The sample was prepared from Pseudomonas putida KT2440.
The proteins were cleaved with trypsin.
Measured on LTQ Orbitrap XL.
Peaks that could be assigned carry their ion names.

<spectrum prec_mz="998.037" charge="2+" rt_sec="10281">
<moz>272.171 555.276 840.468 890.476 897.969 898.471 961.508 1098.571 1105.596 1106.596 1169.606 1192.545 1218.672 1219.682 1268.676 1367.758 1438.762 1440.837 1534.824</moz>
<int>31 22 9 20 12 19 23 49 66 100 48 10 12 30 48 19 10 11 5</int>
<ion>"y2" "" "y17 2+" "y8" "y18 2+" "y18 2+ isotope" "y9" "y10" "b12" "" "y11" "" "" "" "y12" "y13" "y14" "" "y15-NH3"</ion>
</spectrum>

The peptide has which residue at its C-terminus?
Arginine, i.e. R.

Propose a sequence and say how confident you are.
LSN[Deamidated]GALAVVAHAGGYEVIPR [highly likely]